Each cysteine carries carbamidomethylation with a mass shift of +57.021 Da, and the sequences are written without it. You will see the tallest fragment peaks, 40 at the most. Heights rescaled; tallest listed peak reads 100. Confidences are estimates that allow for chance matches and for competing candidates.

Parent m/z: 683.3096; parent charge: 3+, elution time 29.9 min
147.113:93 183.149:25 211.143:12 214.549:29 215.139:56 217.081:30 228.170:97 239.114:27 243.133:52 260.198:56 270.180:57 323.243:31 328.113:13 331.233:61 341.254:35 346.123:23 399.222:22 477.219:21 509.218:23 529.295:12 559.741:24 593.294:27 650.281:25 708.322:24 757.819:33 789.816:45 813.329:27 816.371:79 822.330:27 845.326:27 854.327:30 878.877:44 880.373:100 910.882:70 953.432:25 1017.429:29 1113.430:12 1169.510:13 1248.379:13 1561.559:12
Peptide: VKLESQ(deam)EDTHGDDM(ox)DALK, probability 0.95
PTMs: deamidation on Q6 and oxidation on M14
Molecular formula: C83H134N22O36S
Mass error: +0.9 ppm
Backbone bonds with an ion: 12 of 17
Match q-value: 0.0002
Protein match: Superoxide dismutase copper/zinc binding domain-containing protein (DPMN_117744, A0A9D4JL19)
Species: Dreissena polymorpha
Fragment ions:
880.373	y8+
228.170	b2+
147.113	y1+
816.371	y8-CH4SO+
910.882	y16++
331.233	y3+
260.198	y2+
215.139	int LE-CO
243.133	int LE
789.816	y14++
878.877	y16-CH4SO++
341.254	b3+
757.819	y14-CH4SO++
323.243	b3-H2O+
217.081	int ES
854.327	y15++
1017.429	y9+
593.294	y5+
845.326	y15-H2O++
239.114	int TH
650.281	y17+++
953.432	y9-CH4SO+
559.741	y10++
708.322	y6+
346.123	int ESQ(deam)
509.218	y9++
477.219	y9-CH4SO++
1169.510	y11-CH4SO+
328.113	int ESQ(deam)-H2O
529.295	y5-CH4SO+
211.143	b2-NH3+

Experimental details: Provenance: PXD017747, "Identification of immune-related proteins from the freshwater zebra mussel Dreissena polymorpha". Species of origin: Dreissena polymorpha. The enzyme used for digestion was trypsin. The mass spectrometer was Q Exactive HF.